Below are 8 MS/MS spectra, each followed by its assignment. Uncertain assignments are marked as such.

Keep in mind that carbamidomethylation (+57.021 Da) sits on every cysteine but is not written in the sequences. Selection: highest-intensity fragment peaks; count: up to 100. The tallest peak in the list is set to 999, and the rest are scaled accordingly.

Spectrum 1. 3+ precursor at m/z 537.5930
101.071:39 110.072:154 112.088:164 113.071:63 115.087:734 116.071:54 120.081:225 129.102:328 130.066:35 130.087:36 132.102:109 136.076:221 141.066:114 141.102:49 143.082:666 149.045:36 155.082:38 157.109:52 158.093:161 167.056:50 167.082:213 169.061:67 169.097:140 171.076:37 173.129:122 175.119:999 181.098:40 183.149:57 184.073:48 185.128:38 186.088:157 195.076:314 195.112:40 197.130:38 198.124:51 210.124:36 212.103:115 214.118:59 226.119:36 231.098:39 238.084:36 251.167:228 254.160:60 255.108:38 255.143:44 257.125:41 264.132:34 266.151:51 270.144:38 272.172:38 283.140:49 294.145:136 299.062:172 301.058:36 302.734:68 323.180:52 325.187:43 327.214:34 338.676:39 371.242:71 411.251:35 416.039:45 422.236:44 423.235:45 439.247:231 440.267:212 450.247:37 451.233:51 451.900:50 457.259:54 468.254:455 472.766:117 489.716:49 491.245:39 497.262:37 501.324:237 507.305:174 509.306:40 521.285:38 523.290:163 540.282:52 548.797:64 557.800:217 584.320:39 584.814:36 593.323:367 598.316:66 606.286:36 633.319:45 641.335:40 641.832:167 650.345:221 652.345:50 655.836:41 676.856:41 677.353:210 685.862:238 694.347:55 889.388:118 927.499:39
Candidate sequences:
  AAANAS(ph)TTNLDGLRR (0.95)
Elemental formula: C61H108N23O26P | Mass error: -0.1 ppm
Peak assignments:
  175.119 y1
  115.087 a2
  143.082 b2
  593.323 y11-H3PO4++
  685.862 y13-H3PO4++
  501.324 y4
  251.167 y4++
  650.345 y12-H3PO4++
  557.800 y10-H3PO4++
  112.088 imm R-NH3
  523.290 y9++
  158.093 y1-NH3
  472.766 y8++
  214.118 b3
  157.109 y1-H2O
  422.236 y7++
  257.125 internal-AAN
  927.499 y8-NH3
  327.214 internal-GLR

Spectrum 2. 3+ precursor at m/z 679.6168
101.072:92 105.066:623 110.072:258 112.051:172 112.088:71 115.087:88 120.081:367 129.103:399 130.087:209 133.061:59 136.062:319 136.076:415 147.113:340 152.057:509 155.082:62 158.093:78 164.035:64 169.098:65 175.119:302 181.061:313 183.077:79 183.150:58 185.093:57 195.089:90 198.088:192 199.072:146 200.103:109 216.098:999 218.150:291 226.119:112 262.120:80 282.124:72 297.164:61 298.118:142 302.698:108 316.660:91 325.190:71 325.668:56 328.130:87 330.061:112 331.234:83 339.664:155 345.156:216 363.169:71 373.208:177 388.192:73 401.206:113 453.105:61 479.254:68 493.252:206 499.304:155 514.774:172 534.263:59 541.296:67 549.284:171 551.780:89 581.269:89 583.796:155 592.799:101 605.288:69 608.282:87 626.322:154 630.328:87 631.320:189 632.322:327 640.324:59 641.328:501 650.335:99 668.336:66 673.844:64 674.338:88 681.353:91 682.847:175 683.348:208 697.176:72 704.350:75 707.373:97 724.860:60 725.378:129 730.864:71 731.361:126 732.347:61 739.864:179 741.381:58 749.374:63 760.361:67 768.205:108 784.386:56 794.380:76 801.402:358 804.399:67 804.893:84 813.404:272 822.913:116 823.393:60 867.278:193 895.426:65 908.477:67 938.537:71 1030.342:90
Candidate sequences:
  SQFNT(ph)PSS(ph)ARPPNGGFGR (0.85)
  SQFNT(ph)PS(ph)SARPPNGGFGR (0.10)
Localization is not certain.
Elemental formula: C80H123N27O32P2 | Mass error: -0.8 ppm
Peak assignments for the leading candidate:
  216.098 b2
  641.328 y13-H3PO4++
  120.081 imm F
  801.402 y8
  175.119 y1
  345.156 b3-H2O
  493.252 y5
  198.088 b2-H2O
  514.774 y10++
  549.284 y11-H3PO4++
  199.072 b2-NH3
  401.206 y8++
  592.799 y12-H3PO4++
  101.072 imm Q
  262.120 internal-GGF
  158.093 y1-NH3
  704.350 y7
  112.088 imm R-NH3
  363.169 b3
  479.254 y9++

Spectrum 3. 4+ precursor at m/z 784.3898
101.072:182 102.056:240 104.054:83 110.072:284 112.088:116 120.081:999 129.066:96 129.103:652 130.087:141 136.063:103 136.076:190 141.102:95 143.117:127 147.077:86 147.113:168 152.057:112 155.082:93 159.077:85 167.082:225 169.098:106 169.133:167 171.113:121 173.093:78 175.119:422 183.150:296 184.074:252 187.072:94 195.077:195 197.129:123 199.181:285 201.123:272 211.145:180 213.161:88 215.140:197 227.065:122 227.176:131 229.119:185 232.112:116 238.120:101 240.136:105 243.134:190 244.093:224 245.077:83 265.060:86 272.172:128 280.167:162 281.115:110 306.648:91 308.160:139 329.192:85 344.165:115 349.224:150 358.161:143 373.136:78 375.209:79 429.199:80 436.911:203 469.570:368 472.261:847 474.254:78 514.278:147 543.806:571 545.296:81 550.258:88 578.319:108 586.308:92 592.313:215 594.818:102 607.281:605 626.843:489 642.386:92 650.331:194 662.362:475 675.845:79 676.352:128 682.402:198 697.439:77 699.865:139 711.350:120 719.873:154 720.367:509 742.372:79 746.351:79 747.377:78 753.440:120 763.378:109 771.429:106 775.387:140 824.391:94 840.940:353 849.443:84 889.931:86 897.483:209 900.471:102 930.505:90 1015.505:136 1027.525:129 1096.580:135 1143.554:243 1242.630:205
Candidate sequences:
  KLETGLEEDQVIIEDAPS(ph)PIIGSSNSRR via the M+1 peak (0.99)
Elemental formula: C129H218N37O51P
Peak assignments:
  543.806 y10++
  720.367 y14-H3PO4++ isotope
  626.843 y12-H3PO4++
  662.362 y13-H3PO4++
  175.119 y1
  840.940 y16-H3PO4++
  1143.554 b10
  102.056 imm E
  897.483 y17-H3PO4++
  1242.630 b11
  101.072 imm Q
  719.873 y14-H3PO4++
  514.278 y4-H2O
  358.161 internal-IED
  1015.505 b9
  676.352 y12++ isotope
  711.350 y13++
  112.088 imm R-NH3
  763.378 y7
  578.319 y11-H3PO4++
  771.429 b7
  900.471 b8
  824.391 y15-H2O++
  642.386 b6
  889.931 y16++
  429.199 internal-GLEE
  746.351 y7-NH3
  675.845 y12++
  373.136 internal-EDQ

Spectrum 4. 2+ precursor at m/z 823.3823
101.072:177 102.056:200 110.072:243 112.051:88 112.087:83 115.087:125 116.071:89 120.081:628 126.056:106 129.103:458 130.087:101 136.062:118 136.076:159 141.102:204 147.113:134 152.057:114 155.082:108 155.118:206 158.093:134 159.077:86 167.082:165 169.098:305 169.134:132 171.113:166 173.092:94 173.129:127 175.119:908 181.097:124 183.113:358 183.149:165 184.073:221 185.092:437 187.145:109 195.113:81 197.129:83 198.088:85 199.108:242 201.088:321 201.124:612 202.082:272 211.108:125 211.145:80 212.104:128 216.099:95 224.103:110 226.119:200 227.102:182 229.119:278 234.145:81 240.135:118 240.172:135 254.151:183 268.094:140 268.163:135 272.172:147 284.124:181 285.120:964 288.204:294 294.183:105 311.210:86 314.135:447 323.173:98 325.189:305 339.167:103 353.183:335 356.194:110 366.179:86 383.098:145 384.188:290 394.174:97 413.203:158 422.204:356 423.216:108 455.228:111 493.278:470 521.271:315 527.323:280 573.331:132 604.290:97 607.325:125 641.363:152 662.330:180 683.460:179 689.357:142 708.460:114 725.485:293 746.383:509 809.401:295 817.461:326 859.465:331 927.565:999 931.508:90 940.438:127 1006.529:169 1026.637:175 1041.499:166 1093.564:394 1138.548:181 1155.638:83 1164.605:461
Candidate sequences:
  SNT(ph)VASFLGGTNLER (0.65)
  S(ph)NTVASFLGGTNLER (0.30)
Localization is not certain.
Peak assignments for the leading candidate:
  285.120 b3-H3PO4
  175.119 y1
  120.081 imm F
  746.383 y7
  1164.605 y11
  1093.564 y10
  859.465 y8
  384.188 b4-H3PO4
  202.082 b2
  184.073 b2-H2O
  102.056 imm E
  1006.529 y9
  383.098 b3
  689.357 y6
  158.093 y1-NH3
  455.228 b5-H3PO4
  216.099 internal-GGT
  198.088 internal-GGT-H2O
  112.087 imm R-NH3

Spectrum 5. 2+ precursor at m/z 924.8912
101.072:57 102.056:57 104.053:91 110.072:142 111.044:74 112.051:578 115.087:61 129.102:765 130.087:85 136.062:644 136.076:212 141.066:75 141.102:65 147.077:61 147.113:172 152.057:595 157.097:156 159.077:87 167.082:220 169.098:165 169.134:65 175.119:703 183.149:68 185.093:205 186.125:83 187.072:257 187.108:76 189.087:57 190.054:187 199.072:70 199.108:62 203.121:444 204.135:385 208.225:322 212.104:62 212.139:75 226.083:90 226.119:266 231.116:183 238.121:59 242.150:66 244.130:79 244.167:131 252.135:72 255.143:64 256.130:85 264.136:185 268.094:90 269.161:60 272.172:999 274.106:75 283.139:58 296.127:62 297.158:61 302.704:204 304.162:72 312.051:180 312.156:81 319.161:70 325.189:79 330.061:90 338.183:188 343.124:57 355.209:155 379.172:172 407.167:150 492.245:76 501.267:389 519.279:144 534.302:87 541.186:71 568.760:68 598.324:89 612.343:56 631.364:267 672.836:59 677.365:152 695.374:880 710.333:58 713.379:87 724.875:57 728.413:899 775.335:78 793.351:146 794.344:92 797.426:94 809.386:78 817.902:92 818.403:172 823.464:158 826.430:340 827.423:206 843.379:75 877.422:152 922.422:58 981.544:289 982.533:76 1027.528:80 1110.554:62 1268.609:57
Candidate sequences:
  ADSS(ph)SELGTKPPS(ph)LDGK (0.55)
  ADSSS(ph)ELGTKPPS(ph)LDGK (0.30)
  ADS(ph)SSELGTKPPS(ph)LDGK (0.10)
Localization is not certain.
Peak assignments for the leading candidate:
  695.374 y7-H3PO4
  129.102 y1-H2O
  501.267 y5-H3PO4
  204.135 y2
  981.544 y10-H3PO4
  187.072 b2
  147.113 y1
  823.464 y8-H3PO4
  793.351 y7
  794.344 y7 isotope
  598.324 y6-H3PO4
  159.077 a2
  130.087 y1-NH3
  186.125 y2-H2O
  775.335 y7-H2O
  982.533 y10-H3PO4 isotope
  187.108 y2-NH3
  274.106 b3
  319.161 y3
  102.056 imm E
  343.124 b4-H3PO4
  612.343 y12-H3PO4++

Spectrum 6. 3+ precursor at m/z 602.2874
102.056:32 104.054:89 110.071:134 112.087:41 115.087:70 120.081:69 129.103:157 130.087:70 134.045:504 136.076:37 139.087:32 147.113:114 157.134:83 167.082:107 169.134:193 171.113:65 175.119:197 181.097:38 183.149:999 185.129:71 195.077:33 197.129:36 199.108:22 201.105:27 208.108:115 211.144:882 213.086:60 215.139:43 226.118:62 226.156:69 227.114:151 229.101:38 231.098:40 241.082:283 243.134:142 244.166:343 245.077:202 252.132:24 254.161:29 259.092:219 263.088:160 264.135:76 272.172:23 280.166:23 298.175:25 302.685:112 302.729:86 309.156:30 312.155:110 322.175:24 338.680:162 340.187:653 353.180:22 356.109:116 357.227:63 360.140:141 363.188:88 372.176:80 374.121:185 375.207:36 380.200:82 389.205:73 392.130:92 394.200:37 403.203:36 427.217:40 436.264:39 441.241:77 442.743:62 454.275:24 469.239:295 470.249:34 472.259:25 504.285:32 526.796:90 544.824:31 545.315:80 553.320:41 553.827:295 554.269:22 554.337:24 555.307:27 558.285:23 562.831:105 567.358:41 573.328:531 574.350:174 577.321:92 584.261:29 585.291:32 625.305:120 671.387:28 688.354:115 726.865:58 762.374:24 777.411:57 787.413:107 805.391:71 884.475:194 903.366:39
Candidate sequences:
  SRPQS(ph)SPTPVDPLSEK (0.85)
  SRPQSS(ph)PTPVDPLSEK (0.10)
Localization is not certain.
Elemental formula: C73H122N21O30P | Mass error: -0.0 ppm
Peak assignments for the leading candidate:
  573.328 y5
  469.239 b4
  884.475 y8
  129.103 y1-H2O
  227.114 b2-NH3
  625.305 b6-H3PO4
  688.354 y6
  147.113 y1
  787.413 y7
  363.188 y3
  130.087 y1-NH3
  442.743 y8++
  226.118 b4-H2O++
  112.087 imm R-NH3
  903.366 b8-H2O
  394.200 y7++
  470.249 b4 isotope
  585.291 y11++
  102.056 imm E
  555.307 y5-H2O

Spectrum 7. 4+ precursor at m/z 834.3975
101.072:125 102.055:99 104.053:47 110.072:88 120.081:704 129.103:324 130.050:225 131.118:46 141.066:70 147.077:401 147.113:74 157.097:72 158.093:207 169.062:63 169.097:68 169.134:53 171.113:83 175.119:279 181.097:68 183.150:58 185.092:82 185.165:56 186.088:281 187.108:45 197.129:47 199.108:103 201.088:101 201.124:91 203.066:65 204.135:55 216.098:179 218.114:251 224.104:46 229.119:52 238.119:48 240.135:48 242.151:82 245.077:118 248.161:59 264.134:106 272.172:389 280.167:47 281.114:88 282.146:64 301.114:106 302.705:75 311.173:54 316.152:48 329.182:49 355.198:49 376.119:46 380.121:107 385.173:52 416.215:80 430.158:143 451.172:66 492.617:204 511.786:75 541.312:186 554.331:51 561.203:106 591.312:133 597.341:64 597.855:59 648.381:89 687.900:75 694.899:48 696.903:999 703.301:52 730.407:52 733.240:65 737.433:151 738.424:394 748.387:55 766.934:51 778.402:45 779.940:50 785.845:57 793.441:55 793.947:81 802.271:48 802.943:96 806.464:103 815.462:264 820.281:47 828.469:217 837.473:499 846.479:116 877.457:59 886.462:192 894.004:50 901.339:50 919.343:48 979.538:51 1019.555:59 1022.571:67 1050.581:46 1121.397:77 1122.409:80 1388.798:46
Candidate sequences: unidentified

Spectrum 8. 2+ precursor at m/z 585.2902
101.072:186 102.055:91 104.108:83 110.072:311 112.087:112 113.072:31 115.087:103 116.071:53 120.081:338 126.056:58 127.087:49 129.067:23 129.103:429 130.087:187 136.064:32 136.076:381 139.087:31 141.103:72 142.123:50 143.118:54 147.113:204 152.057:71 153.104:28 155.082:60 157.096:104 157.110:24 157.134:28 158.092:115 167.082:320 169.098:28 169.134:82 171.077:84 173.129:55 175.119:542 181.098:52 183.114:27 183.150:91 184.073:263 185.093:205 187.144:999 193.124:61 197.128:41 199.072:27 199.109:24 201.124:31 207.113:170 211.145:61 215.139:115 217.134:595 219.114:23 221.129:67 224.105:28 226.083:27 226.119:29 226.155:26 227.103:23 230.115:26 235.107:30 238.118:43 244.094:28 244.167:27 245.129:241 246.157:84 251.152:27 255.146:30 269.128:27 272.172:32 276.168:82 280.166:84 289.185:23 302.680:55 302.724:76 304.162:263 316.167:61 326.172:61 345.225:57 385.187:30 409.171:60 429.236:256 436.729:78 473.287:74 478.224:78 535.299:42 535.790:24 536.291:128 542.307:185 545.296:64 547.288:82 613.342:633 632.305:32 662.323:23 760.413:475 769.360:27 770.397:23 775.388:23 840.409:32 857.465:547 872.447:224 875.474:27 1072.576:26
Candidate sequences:
  TIPFAS(ph)QVAR (0.99)
Elemental formula: C49H81N14O17P | Mass error: +1.4 ppm
Peak assignments:
  187.144 a2
  613.342 y6-H3PO4
  857.465 y8-H3PO4
  175.119 y1
  760.413 y7-H3PO4
  120.081 imm F
  429.236 y8-H3PO4++
  101.072 imm Q
  542.307 y5-H3PO4
  158.092 y1-NH3
  215.139 b2
  112.087 imm R-NH3
  246.157 y2
  478.224 y8++
  473.287 y4
  316.167 internal-PFA
  345.225 y3
  197.128 b2-H2O
  157.110 y1-H2O

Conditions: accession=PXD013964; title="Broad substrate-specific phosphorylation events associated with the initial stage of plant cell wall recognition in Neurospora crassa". Sampled organism(s): Neurospora crassa. Mass spectrometer used: Q Exactive.